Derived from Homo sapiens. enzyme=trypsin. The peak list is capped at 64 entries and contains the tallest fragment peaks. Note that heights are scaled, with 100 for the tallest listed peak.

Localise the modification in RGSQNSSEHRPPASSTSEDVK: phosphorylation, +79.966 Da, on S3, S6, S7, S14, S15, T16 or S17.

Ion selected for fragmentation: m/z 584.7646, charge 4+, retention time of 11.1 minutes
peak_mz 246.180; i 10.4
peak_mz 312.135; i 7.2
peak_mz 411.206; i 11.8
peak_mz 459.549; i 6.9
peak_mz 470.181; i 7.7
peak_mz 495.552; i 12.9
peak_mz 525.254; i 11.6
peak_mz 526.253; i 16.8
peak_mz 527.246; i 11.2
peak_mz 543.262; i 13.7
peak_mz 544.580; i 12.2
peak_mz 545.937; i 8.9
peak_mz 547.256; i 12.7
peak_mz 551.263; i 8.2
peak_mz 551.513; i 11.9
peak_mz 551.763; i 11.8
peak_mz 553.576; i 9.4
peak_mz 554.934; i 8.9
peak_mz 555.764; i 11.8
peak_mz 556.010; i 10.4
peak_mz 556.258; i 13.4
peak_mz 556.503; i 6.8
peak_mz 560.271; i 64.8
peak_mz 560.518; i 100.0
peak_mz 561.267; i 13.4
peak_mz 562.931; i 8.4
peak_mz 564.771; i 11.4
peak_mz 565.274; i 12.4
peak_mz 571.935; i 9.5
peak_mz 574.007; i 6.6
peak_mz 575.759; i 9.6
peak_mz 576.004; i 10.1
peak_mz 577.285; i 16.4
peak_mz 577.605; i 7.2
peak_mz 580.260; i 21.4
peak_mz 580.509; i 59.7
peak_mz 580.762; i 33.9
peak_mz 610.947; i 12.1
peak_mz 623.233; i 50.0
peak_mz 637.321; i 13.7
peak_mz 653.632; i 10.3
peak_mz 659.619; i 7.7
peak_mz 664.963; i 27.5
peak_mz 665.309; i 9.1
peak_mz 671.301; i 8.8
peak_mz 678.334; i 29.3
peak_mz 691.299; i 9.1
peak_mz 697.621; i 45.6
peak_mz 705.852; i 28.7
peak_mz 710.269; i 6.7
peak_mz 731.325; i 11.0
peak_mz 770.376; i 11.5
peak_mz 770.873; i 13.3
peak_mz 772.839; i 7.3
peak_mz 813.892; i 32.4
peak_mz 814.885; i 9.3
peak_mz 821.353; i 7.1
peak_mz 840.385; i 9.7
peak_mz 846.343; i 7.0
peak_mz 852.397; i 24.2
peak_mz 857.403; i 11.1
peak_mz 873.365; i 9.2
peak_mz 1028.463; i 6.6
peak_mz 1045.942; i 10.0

Answer: S3 (RGS(+79.97)QNSSEHRPPASSTSEDVK). Checked against y16(3+) at 571.935, b5 at 623.233 and y16(2+) at 857.403: S3 fits, no fit for S6. S3 fits b5 at 623.233, y15(2+) at 813.892 and y16(2+) at 857.403; the alternative, S7, fails to. It is S3, and not S14, that fits b5 at 623.233, y13(2+) at 705.852 and y15(2+) at 813.892.

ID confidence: 0.95
Fragment matches: 560.52 is precursor-98(4+) iso1, 560.27 is precursor-98(4+), 580.51 is precursor-17(4+), 623.23 is b5, 697.62 is b19(3+), 580.76 is precursor-17(4+) iso1, 813.89 is y15(2+), 678.33 is y6, 705.85 is y13(2+), 852.40 is y8, 580.26 is precursor-18(4+), 577.29 is y5, 637.32 is y12(2+), 561.27 is b10-98(2+), 770.87 is y14(2+) iso1, 495.55 is b13(3+), 411.21 is b4-98, 525.25 is b5-98, 770.38 is y14(2+), 857.40 is y16(2+), 246.18 is y2, 1045.94 is b19(2+), 571.94 is y16(3+), 553.58 is b15(3+), 821.35 is b15-17(2+), 710.27 is b6